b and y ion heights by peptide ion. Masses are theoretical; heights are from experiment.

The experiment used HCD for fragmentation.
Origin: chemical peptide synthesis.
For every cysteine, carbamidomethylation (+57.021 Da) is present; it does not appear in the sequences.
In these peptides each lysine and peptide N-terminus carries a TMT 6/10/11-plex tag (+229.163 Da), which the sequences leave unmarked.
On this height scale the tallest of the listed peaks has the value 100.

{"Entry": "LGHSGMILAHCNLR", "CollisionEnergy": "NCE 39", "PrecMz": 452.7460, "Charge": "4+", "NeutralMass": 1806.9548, "data": {"400.276": [100, "b2"],"341.198": [80, "b5++"],"562.277": [68, "y4"],"406.718": [48, "b6++"],"350.171": [35, "y5++"],"770.373": [34, "y6"],"175.119": [33, "y1"],"699.336": [29, "y5"],"269.171": [25, "b3++"],"343.254": [22, "b1"],"402.246": [18, "y3"],"463.260": [18, "b7++"],"883.457": [18, "y7"],"312.687": [16, "b4++"],"537.335": [11, "b3"],"385.690": [9, "y6++"],"812.429": [9, "b6"],"288.203": [8, "y2"],"442.232": [7, "y7++"],"564.294": [6, "y9++"],"681.388": [5, "b5"],"519.802": [4, "b8++"],"925.513": [4, "b7"],"498.774": [3, "y8++"],"624.367": [3, "b4"],"996.541": [2, "y8"]}}

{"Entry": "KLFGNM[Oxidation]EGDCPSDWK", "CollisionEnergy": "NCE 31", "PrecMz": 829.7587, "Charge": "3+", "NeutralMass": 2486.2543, "data": {"562.355": [100, "y2"],"861.467": [76, "y5"],"733.889": [55, "b9++"],"376.276": [39, "y1"],"813.905": [33, "b10++"],"431.237": [30, "y5++"],"509.826": [30, "b5++"],"647.865": [24, "b7++"],"1021.497": [24, "y6"],"677.382": [21, "y3"],"764.414": [21, "y4"],"963.461": [18, "b13++"],"424.294": [15, "b3++"],"511.252": [15, "y6++"],"583.344": [15, "b6++"],"587.428": [12, "b1"],"350.760": [9, "b2++"],"676.376": [9, "b8++"],"1193.546": [9, "y8"],"294.218": [6, "b1++"],"452.805": [6, "b4++"],"700.512": [6, "b2"],"847.581": [6, "b3"],"1018.645": [6, "b5"],"1136.524": [6, "y7"],"904.602": [3, "b4"],"1322.588": [3, "y9"]}}

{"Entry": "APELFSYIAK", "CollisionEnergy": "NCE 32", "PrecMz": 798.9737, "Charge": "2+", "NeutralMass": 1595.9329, "data": {"301.207": [100, "b1"],"1296.740": [55, "y9"],"447.313": [36, "y2"],"376.276": [28, "y1"],"810.492": [26, "y5"],"527.303": [21, "b3"],"560.397": [20, "y3"],"957.561": [19, "y6"],"640.387": [18, "b4"],"723.460": [15, "y4"],"787.455": [13, "b5"],"648.874": [11, "y9++"],"1070.645": [11, "y7"],"1150.635": [11, "b8"],"874.487": [10, "b6"],"1037.551": [10, "b7"],"1221.672": [7, "b9"],"1199.687": [3, "y8"],"398.260": [2, "b2"]}}

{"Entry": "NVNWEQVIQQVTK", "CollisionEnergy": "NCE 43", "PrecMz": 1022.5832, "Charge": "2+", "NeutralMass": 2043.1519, "data": {"344.213": [100, "b1"],"557.324": [62, "b3"],"443.282": [44, "b2"],"477.323": [42, "y2"],"376.276": [37, "y1"],"872.446": [31, "b5"],"1000.505": [29, "b6"],"743.404": [19, "b4"],"576.392": [18, "y3"],"704.450": [11, "y4"],"1099.573": [11, "b7"],"832.509": [9, "y5"],"945.593": [8, "y6"],"1212.657": [5, "b8"],"1044.661": [2, "y7"],"1340.716": [2, "b9"],"1172.720": [1, "y8"]}}

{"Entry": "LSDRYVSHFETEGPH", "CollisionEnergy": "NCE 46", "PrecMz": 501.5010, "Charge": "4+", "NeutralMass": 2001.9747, "data": {"156.077": [100, "y1"],"351.211": [34, "b4++"],"525.793": [31, "b7++"],"594.322": [26, "b8++"],"253.130": [24, "y2"],"310.151": [24, "y3"],"545.313": [21, "b3"],"343.254": [10, "b1"],"482.277": [10, "b6++"],"432.742": [9, "b5++"],"430.286": [6, "b2"],"540.241": [6, "y5"],"439.194": [4, "y4"],"667.856": [3, "b9++"],"669.284": [3, "y6"],"1050.578": [3, "b7"],"396.551": [2, "b8+++"],"477.209": [2, "y8++"],"701.414": [2, "b4"]}}

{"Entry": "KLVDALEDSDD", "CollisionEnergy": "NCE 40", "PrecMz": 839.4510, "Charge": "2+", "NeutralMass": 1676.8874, "data": {"493.326": [100, "b5++"],"914.608": [37, "b4"],"671.903": [33, "b8++"],"549.868": [30, "b6++"],"587.428": [27, "b1"],"614.389": [20, "b7++"],"249.072": [17, "y2"],"985.645": [13, "b5"],"700.512": [10, "b2"],"134.045": [7, "y1"],"799.581": [7, "b3"],"772.932": [3, "b10++"],"1098.729": [3, "b6"]}}

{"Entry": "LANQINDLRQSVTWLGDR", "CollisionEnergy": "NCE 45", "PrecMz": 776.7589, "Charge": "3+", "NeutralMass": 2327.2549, "data": {"175.119": [100, "y1"],"343.254": [54, "b1"],"656.393": [38, "b4"],"528.334": [32, "b3"],"414.291": [26, "b2"],"665.865": [23, "y11++"],"998.547": [23, "b7"],"933.479": [16, "y8"],"1061.537": [16, "y9"],"747.378": [14, "y6"],"460.251": [13, "y4"],"646.331": [12, "y5"],"347.167": [11, "y3"],"769.477": [9, "b5"],"846.447": [8, "y7"],"741.915": [5, "b11++"],"791.449": [5, "b12++"],"883.520": [5, "b6"],"290.146": [4, "y2"],"609.323": [4, "y10++"],"634.370": [4, "b9++"],"1111.631": [3, "b8"],"531.272": [2, "y9++"],"841.973": [2, "b13++"],"993.511": [2, "y17++"]}}

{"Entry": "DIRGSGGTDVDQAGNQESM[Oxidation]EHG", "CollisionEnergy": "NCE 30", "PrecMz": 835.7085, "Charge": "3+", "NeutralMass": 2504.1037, "data": {"651.828": [100, "b11++"],"544.780": [70, "b9++"],"213.098": [42, "y2"],"715.857": [39, "b12++"],"751.376": [33, "b13++"],"345.197": [27, "b1"],"965.459": [24, "b17++"],"779.887": [15, "b14++"],"1008.975": [15, "b18++"],"576.208": [12, "y5"],"594.315": [12, "b10++"],"836.908": [12, "b15++"],"900.937": [12, "b16++"],"1147.014": [12, "b20++"],"342.141": [9, "y3"],"489.176": [6, "y4"],"705.251": [6, "y6"],"1004.374": [6, "y9"],"1075.411": [6, "y10"],"1082.492": [6, "b19++"],"1088.553": [6, "b9"],"1302.649": [6, "b11"]}}

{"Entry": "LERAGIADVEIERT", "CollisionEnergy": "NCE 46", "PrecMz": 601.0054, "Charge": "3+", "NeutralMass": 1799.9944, "data": {"528.306": [100, "b8++"],"276.167": [22, "y2"],"642.361": [22, "b10++"],"343.254": [19, "b1"],"314.703": [16, "b3++"],"472.297": [15, "b2"],"518.293": [13, "y4"],"746.404": [13, "y6"],"577.840": [11, "b9++"],"378.732": [8, "b5++"],"647.336": [7, "y5"],"1055.605": [6, "b8"],"405.209": [5, "y3"],"435.274": [5, "b6++"],"470.793": [5, "b7++"],"861.431": [5, "y7"],"932.468": [5, "y8"],"120.066": [4, "y1"],"763.425": [3, "b12++"],"350.221": [2, "b4++"],"698.904": [2, "b11++"],"1102.574": [2, "y10"],"1173.611": [2, "y11"],"1283.716": [2, "b10"]}}

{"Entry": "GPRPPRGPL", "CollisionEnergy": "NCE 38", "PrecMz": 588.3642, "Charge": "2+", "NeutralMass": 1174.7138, "data": {"445.780": [100, "b6++"],"636.383": [69, "y6"],"540.346": [38, "b3"],"474.290": [25, "b7++"],"637.398": [25, "b4"],"287.192": [22, "b1"],"229.155": [20, "y2"],"522.817": [18, "b8++"],"286.176": [15, "y3"],"445.272": [15, "y8++"],"889.537": [9, "y8"],"539.330": [8, "y5"]}}

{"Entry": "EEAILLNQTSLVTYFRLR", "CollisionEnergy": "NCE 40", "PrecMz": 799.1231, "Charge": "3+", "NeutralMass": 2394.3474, "data": {"672.377": [100, "b4"],"785.461": [86, "b5"],"559.292": [63, "b3"],"898.545": [28, "b6"],"175.119": [24, "y1"],"488.255": [21, "b2"],"359.213": [12, "b1"],"855.484": [12, "y6"],"954.552": [12, "y7"],"1012.588": [11, "b7"],"288.203": [8, "y2"],"1154.668": [8, "y9"],"1067.636": [6, "y8"],"749.412": [5, "y12++"],"1255.716": [5, "y10"],"754.436": [3, "y5"],"862.496": [3, "y14++"]}}

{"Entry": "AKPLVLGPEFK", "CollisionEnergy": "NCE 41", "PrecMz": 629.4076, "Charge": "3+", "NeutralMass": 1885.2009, "data": {"434.805": [100, "b4++"],"484.339": [63, "b5++"],"806.461": [53, "y5"],"523.344": [51, "y2"],"376.276": [47, "y1"],"749.440": [31, "y4"],"329.736": [24, "b2++"],"652.387": [24, "y3"],"658.465": [24, "b2"],"919.545": [23, "y6"],"540.881": [21, "b6++"],"868.602": [18, "b4"],"569.392": [17, "b7++"],"301.207": [15, "b1"],"967.670": [14, "b5"],"378.263": [9, "b3++"],"375.223": [8, "y4++"],"1228.750": [6, "y9"],"1018.613": [5, "y7"],"1080.755": [5, "b6"],"682.439": [4, "b9++"],"1137.776": [4, "b7"],"793.508": [3, "y10++"],"755.518": [2, "b3"],"403.734": [1, "y5++"]}}